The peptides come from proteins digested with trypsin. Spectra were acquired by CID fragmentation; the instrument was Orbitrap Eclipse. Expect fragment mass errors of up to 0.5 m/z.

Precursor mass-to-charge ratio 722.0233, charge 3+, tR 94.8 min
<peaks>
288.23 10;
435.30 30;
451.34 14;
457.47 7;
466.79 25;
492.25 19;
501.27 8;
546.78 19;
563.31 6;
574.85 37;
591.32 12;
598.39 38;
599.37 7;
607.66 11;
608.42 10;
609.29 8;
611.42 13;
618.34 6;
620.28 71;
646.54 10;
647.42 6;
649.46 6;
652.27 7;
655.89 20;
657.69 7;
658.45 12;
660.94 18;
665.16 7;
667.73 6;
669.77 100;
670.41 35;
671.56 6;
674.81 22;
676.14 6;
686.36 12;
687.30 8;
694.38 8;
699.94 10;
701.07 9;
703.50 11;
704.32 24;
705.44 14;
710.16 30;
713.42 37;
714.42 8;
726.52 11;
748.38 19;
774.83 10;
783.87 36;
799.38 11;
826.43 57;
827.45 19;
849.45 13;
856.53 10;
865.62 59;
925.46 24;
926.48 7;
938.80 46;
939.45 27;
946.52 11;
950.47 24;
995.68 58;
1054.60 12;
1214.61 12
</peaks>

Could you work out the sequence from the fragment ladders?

Charge 3+ and m/z 722.0233 put the neutral mass of the precursor at 2163.048 Da.

y series, C-terminal residue first, counted from water plus a proton (19.018):
y2 288.23: +269.21 = a gap that may be L/I + R (this step gives no order)
y3 435.30: +147.07 = F
y4 598.39: +163.09 = Y
y5 713.42: +115.03 = D
y6 826.43: +113.01 = L/I
y7 925.46: +99.03 = V
y8 1054.60: +129.14 = E
y9 1214.61: +160.01 = C(+57.02)
From: last y ion; to: whole peptide (MH+); difference: 949.45 = an open gap

With a proton (1.007) as the starting point, the b ladder from the N-terminus reads:
b 748.38: +747.37 = an open gap
b 849.45: +101.07 = T
b 950.47: +101.02 = T

Putting the steps together: [gap 747.37]TTC(+57.02)EVLDYF[gap 269.21]. This is not a full sequence. Leu and Ile weigh the same, so both are written L.

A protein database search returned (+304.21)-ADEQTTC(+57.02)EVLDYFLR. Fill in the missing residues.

The gap of 747.37 is (+304.21)-ADEQ, calculated 747.372.
The gap of 269.21 is LR, calculated 269.185.
Total: 2163.048 Da calculated, 2163.048 Da from the precursor.

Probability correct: 99%
Matched peaks: {"288.23": "y2 +LR", "435.30": "y3 +F", "598.39": "y4 +Y", "713.42": "y5 +D", "826.43": "y6 +L", "925.46": "y7 +V", "1054.60": "y8 +E", "1214.61": "y9 +C(+57.02)", "607.66": "y9^2+", "658.45": "y10^2+ +T", "748.38": "b4", "849.45": "b5 +T", "950.47": "b6 +T", "669.77": "b9^2+ +C(+57.02)EV", "726.52": "b10^2+ +L", "783.87": "b11^2+ +D", "865.62": "b12^2+ +Y", "938.80": "b13^2+ +F", "995.68": "b14^2+ +L", "649.46": "y10-H2O^2+", "699.94": "y11-H2O^2+", "546.78": "b7-H2O^2+", "611.42": "b8-H2O^2+", "660.94": "b9-H2O^2+", "774.83": "b11-H2O^2+", "856.53": "b12-H2O^2+", "620.28": "b3 or b8^2+", "599.37": "y4 13C", "714.42": "y5 13C", "827.45": "y6 13C", "926.48": "y7 13C"}